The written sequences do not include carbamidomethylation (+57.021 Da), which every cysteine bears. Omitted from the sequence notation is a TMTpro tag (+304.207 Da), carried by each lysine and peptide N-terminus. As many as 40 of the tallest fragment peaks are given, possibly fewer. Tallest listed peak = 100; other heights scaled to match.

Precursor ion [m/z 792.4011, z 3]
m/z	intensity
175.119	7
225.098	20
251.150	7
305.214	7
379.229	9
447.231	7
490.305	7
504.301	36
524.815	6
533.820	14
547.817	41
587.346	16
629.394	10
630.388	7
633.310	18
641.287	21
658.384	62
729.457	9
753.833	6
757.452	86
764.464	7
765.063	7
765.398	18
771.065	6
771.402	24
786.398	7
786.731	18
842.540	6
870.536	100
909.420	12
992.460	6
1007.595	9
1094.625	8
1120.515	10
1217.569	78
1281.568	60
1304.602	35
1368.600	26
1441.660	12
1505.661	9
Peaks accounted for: y1 +R (175.119) | y4 +GSQ (447.231) | y5 +W (633.310) | y7 +FE (909.420) | y11 (1281.568) | y11++ (641.287) | y12 +S (1368.600) | y13 +H (1505.661) | b4 (587.346) | b5 +A (658.384) | b6 +V (757.452) | b7 +L (870.536) | b8 +H (1007.595) | b8++ (504.301) | b9 +S (1094.625) | b9++ (547.817) | a5 (630.388) | a6 (729.457) | a7 (842.540) | parent-H2O+++ (786.398) | parent-NH3+++ (786.731) | int HS (225.098) | int LH (251.150) | cleaved tag (305.214)
Putative peptide: PAGGAVLHSP[Oxidation]GAMFEWGSQR, probability 75%; alternatively PAGGAVLHSPGAM[Oxidation]FEWGSQR, probability 25%
The peaks do not settle the modification site.
Source protein: Protein rogdi homolog (Rogdi, Q3TDK6); Precursor neutral mass: 2374.181 Da

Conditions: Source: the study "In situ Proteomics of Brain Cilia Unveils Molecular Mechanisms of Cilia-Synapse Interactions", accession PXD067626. The sample was prepared from Mus musculus. Sample details: extract: streptavidin-enriched biotinylated proteins; fraction: fraction 10. Digestion: trypsin. The fragmentation method was HCD.